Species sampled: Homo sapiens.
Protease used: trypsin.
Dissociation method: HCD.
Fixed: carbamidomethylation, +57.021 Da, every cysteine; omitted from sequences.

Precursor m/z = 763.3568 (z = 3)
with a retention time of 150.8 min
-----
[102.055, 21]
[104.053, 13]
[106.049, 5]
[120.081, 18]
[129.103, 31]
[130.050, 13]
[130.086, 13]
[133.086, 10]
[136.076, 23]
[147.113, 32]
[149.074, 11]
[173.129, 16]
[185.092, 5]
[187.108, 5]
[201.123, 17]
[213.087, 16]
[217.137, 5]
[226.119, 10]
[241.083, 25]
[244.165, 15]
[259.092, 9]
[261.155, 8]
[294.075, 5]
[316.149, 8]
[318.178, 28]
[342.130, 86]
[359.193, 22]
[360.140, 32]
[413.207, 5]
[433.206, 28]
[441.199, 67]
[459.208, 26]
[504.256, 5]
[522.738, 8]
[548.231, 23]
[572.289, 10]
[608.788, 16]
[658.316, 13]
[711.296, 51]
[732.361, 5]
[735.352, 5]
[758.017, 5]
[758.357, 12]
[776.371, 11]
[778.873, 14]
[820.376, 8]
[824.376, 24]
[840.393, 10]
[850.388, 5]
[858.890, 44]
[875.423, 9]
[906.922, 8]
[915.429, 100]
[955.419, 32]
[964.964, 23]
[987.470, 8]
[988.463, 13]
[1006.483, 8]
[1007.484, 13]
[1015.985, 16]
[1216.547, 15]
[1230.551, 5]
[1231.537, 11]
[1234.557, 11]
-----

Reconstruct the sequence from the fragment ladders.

Neutral mass 2287.049 Da (precursor m/z 763.3568, 3+).

Reading from the C-terminal end, the y series starts at water plus a proton (19.018):
y1 147.113: +128.095 = K
y2 261.155: +114.042 = N
y3 318.178: +57.023 = G
y4 433.206: +115.028 = D
y5 548.231: +115.025 = D
y6 711.296: +163.065 = Y
y7 824.376: +113.080 = L/I
y8 955.419: +131.043 = M
Interval from the last y ion to the full peptide (MH+): 1332.64 = a gap (residues unknown)

b series from the N-terminal end, starting value H+ (1.007):
b1 130.050: +129.043 = perhaps E
b2 259.092: +129.042 = E
b3 360.140: +101.048 = T
b4 459.208: +99.068 = V
b5 572.289: +113.081 = L/I

The complement of y 955.419 lies 761.36 from b 572.289: a gap (residues unknown)

Result: <129.043>ETVL<761.36>MLYDDGNK, incomplete where a mass is shown. I and L are not distinguished.

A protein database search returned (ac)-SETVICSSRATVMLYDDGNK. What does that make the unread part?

(ac)-S accounts for the 129.043 gap (calc. 129.043).
C(cam)SSRATV accounts for the 761.36 gap (calc. 761.349).
Its calculated mass is 2287.046 Da, and the precursor gives 2287.049.

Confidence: confident
Matched peaks: a1 102.055 | imm(M) 104.053 | y1-H2O 129.103 | b1 130.050 | y1-NH3 130.086 | imm(Y) 136.076 | y1 147.113 | internal-TV-CO 173.129 | internal-TV 201.123 | b2-H2O 241.083 | b2 259.092 | y2 261.155 | y3 318.178 | b3-H2O 342.130 | b3 360.140 | y4 433.206 | b4-H2O 441.199 | b4 459.208 | b9-H2O(2+) 522.738 | y5 548.231 | b5 572.289 | b11-H2O(2+) 608.788 | b12-H2O(2+) 658.316 | y6 711.296 | y13(2+) 735.352 | y14(2+) 778.873 | y7 824.376 | y15(2+) 858.890 | y16-NH3(2+) 906.922 | y16(2+) 915.429 | y8 955.419 | y17(2+) 964.964 | y18-H2O(2+) 1006.483